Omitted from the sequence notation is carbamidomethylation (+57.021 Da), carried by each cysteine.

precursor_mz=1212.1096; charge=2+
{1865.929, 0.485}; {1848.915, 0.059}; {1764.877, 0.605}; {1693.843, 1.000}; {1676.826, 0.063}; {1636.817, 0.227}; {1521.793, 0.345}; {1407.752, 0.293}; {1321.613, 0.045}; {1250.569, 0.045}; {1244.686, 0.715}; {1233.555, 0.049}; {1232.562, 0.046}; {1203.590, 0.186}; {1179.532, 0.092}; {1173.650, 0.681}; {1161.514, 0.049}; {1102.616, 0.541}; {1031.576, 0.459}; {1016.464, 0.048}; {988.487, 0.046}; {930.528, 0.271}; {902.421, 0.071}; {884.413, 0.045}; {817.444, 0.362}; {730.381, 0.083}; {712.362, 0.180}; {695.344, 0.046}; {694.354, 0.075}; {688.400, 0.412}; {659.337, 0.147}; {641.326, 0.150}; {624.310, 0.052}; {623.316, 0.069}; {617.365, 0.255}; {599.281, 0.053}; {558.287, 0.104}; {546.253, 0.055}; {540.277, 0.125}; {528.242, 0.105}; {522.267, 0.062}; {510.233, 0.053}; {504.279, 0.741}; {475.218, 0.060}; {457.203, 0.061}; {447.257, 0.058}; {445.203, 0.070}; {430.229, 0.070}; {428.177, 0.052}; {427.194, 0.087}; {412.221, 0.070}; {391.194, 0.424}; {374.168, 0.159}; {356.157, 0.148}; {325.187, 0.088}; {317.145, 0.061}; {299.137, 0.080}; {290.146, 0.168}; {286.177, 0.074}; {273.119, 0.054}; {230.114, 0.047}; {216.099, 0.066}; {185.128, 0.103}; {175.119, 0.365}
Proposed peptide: ALTGSQTAGDNYAAATLEAILTDR
Estimated confidence: secure
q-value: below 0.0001
Protein's organism: Paracoccus denitrificans
Residues whose order the peaks leave open: A1-L2, G4-S5
Peaks accounted for:
- y1, 175.119
- b2, 185.128
- int SQ, 216.099
- int QT, 230.114
- y2-NH3, 273.119
- b3, 286.177
- y2, 290.146
- int SQT-H2O, 299.137
- int SQT, 317.145
- b4-H2O, 325.187
- y3-NH3, 374.168
- y3, 391.194
- b5-H2O, 412.221
- b5, 430.229
- y4, 504.279
- b6-H2O, 540.277
- b6, 558.287
- y5, 617.365
- b7-H2O, 641.326
- b7, 659.337
- y6, 688.400
- b8-H2O, 712.362
- b8, 730.381
- y7, 817.444
- b10-H2O, 884.413
- b10, 902.421
- y8, 930.528
- y19-H2O++, 988.487
- b11, 1016.464
- y9, 1031.576
- y10, 1102.616
- b12-H2O, 1161.514
- y11, 1173.650
- b12, 1179.532
- parent-NH3++, 1203.590
- b13-H2O, 1232.562
- b13-H2O iso1, 1233.555
- y12, 1244.686
- b13, 1250.569
- b14, 1321.613
- y13, 1407.752
- y14, 1521.793
- y15, 1636.817
- y16-NH3, 1676.826
- y16, 1693.843
- y17, 1764.877
- y18-NH3, 1848.915
- y18, 1865.929

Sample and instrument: Taxon: Paracoccus denitrificans PD1222. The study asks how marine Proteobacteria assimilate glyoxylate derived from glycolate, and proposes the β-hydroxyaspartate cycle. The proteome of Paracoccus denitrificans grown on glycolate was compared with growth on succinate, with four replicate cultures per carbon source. Conditions of this sample: strain: PD1222; material: cells; time: mid-exponential phase; extract: SDS lysate, tryptic peptides (SP3). Digestion was done with trypsin. The spectra were recorded on Q Exactive.